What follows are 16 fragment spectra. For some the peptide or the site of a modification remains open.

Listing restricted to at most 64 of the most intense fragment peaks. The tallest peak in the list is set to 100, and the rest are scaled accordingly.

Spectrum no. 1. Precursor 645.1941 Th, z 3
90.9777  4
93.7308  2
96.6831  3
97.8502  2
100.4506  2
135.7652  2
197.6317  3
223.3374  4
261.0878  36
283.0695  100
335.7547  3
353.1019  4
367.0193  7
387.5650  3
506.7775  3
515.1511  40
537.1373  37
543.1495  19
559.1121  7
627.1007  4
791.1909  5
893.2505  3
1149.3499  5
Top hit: unidentified

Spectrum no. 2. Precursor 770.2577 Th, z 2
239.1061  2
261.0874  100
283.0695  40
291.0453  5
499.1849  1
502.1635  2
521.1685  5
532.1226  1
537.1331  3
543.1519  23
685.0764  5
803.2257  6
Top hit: not identified

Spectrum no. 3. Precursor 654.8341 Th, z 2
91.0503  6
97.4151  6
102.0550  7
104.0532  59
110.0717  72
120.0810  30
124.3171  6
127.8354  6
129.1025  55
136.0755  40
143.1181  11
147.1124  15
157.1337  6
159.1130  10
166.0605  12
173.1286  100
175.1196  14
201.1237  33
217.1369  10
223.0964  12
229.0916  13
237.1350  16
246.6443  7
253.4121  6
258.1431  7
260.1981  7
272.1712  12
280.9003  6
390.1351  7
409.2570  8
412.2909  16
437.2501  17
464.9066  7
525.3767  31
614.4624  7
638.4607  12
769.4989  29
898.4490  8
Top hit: no confident match

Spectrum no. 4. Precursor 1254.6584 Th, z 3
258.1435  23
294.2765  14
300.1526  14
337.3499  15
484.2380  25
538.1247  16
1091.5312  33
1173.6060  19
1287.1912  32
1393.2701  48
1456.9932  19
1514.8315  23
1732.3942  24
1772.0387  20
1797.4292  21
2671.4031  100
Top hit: AVETTSFQNIVAQGAISGLKEFPDDRDIASLLVEK
Confidence in the match: weak, 60%
Peak assignments: y2-H2O (258.14), b3 (300.15), b5-H2O (484.24), b10 (1091.53), y25 (2671.40)

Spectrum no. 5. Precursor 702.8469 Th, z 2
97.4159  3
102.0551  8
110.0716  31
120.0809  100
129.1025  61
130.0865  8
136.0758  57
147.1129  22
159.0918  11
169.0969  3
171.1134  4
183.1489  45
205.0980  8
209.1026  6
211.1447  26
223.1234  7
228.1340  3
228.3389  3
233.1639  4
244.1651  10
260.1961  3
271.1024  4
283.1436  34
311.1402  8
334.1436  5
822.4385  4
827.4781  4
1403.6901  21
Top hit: unassigned

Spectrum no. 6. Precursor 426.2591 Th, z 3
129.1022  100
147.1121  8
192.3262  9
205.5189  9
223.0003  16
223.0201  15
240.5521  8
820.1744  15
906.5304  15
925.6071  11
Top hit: LKEPIHGELLK
Confidence in the match: weak, 60%
Peak assignments: y1-H2O (129.10), y1 (147.11), y8 (906.53)

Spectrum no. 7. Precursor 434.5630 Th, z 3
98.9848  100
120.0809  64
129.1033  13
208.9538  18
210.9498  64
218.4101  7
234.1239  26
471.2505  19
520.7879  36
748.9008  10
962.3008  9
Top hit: NFVGDKYFRR
Confidence in the match: weak, 60%
Peak assignments: immonium F (120.08), a2 (234.12), y7++ (471.25), y8++ (520.79)

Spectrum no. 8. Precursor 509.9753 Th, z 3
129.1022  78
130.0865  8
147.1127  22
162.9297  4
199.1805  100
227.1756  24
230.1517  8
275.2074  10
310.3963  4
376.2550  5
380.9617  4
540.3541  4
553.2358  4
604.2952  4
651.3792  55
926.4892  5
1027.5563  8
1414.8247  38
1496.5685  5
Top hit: LLELEREGLVTKK
Confidence in the match: strong, 90%
Modifications: none
Monoisotopic mass: 1526.9032 Da
Backbone bonds with an ion: 5 of 12
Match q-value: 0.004
Stretches of unproven order: E3-V10
Peak assignments: y1-H2O (129.10), y1-NH3 (130.09), y1 (147.11), a2 (199.18), b2 (227.18), internal TK (230.15), y2 (275.21), y3 (376.26), y11++ (651.38), y12 (1414.82)

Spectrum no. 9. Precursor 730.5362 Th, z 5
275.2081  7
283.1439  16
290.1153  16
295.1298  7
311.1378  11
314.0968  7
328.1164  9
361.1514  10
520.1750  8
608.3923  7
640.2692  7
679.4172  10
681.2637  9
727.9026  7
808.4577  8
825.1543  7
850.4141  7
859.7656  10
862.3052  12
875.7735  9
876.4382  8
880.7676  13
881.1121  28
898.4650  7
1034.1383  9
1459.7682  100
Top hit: none found

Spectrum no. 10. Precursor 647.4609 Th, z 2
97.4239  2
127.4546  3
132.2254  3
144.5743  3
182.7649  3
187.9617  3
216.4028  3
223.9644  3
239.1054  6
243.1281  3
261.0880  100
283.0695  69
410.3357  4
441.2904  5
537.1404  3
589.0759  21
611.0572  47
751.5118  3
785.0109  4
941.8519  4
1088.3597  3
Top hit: no confident match

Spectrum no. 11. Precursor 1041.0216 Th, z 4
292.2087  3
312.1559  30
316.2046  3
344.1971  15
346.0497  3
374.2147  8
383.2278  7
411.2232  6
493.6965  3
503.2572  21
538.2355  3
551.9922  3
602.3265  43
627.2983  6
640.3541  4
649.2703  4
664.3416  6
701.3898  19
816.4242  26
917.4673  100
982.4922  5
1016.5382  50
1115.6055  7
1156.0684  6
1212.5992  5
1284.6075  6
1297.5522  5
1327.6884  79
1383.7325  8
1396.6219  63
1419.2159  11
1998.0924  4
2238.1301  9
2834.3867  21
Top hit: SGVMYEC[+57.0215]IKNDVPFVLAGSIRDDGPIPDVVTDVVEAQR
Confidence in the match: strong, 90%
Modifications: carbamidomethylation on C7
Monoisotopic mass: 4160.0558 Da
Backbone bonds with an ion: 13 of 37
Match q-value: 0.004
Stretches of unproven order: S1-Y5, E6-D11, P13-A17, G18-I26, P27-D28, A36-R38
Peak assignments: internal DVP (312.16), internal VPF (344.20), y3 (374.21), internal PDVV (411.22), y4 (503.26), b5 (538.24), y5 (602.33), internal PDVVTD (627.30), y12++ (664.34), y6 (701.39), y7 (816.42), y8 (917.47), y18-NH3++ (982.49), y9 (1016.54), y10 (1115.61), b11 (1297.55), y12 (1327.69), b12 (1396.62), y21 (2238.13), b26 (2834.39)

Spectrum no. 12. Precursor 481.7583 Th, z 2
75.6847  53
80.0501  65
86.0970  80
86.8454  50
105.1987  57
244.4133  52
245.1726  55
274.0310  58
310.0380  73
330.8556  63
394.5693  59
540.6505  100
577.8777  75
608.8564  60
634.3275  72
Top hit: GATVLVC[+57.0215]SR
Confidence in the match: weak, 60%
Peak assignments: immonium L/I (86.10), y5 (634.33)

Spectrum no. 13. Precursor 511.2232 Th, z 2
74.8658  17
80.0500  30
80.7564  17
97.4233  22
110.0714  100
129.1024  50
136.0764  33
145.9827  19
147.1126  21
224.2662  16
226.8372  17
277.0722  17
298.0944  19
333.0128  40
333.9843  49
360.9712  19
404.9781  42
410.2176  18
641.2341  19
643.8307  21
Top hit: HC[+57.0215]EDVYAK
Confidence in the match: moderate, 65%
Peak assignments: immonium H (110.07), y1-H2O (129.10), immonium Y (136.08), y1 (147.11), b2 (298.09), b5 (641.23)

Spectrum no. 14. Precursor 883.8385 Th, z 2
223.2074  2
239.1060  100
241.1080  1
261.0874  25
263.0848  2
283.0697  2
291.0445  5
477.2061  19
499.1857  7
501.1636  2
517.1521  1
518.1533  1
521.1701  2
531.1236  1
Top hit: unassigned

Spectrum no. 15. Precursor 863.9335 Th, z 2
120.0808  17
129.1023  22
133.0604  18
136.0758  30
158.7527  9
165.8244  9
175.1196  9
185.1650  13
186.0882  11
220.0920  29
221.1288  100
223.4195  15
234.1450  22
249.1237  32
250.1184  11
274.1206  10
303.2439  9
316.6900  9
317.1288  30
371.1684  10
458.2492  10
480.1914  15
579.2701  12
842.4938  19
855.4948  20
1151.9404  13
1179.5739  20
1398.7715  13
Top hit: unknown

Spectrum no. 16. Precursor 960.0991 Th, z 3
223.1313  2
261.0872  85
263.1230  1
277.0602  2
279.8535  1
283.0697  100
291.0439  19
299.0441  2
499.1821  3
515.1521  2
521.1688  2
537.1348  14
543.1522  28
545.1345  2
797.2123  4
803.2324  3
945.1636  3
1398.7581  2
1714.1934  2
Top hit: unassigned

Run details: Sample organism: Nitrososphaera viennensis EN76. For digestion, trypsin was used. Acquired on Q Exactive Plus. The peak lists were processed by MaxQuant, which moves fragments of known charge to their 1+ m/z.